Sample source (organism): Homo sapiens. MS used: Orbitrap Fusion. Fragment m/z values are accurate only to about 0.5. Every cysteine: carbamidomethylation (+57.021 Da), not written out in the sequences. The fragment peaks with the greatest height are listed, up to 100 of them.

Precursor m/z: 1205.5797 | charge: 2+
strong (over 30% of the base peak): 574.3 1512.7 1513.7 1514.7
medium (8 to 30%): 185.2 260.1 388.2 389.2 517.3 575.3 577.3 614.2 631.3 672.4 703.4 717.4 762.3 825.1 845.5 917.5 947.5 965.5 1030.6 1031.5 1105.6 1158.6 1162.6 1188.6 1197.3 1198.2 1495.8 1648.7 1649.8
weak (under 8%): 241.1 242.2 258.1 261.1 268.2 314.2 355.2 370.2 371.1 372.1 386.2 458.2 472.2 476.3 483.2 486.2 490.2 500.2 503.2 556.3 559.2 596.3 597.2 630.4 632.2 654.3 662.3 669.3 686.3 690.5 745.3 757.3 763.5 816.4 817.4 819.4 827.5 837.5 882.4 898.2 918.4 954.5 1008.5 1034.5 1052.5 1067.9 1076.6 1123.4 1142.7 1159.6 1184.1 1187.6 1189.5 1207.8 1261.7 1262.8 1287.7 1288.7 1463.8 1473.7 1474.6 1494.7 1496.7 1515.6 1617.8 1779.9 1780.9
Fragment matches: y1 (185.2), y2 (314.2), y4 (574.3), y5 (703.4), y6 (816.4), y7 (917.5), y8 (1030.6), y9 (1158.6), y10 (1287.7), y12 (1512.7), y13 (1648.7), y13++ (825.1), y14 (1779.9), y15++ (947.5), b2 (260.1), b3 (388.2), b4 (517.3), b5 (631.3), b6 (762.3), b9 (1123.4), y4-H2O (556.3), y5-NH3 (686.3), y12-H2O (1494.7), y12-NH3 (1495.8), b2-H2O (242.2), b3-H2O (370.2), b3-NH3 (371.1), b4-NH3 (500.2), b5-NH3 (614.2), b6-NH3 (745.3), b9-H2O (1105.6), b14-H2O++ (845.5), y4 isotope (575.3), b6 isotope (763.5), y7 isotope (918.4), y9 isotope (1159.6), y12-NH3 isotope (1496.7), y12 isotope (1513.7), y13 isotope (1649.8), y14 isotope (1780.9)
Call: MQQENMK[+8.0142]PQEQLTLEPYER[+10.0083]
Estimated confidence: very high
Could also be: none close
PTMs: a heavy SILAC label on K7 and a heavy SILAC label on R19
Molecular formula: C89[13C]12H162N22[15N]6O35S2
Mass error: +1.0 ppm
Cleavages seen: 15 of 18
Protein match: rRNA 2'-O-methyltransferase fibrillarin (FBL, P22087)
Position in protein: 286-304
Organism: Homo sapiens
Neutral mass: 2409.145 Da
Order not fixed by the main ion series: M1-Q2, P8-Q9, P16-Y17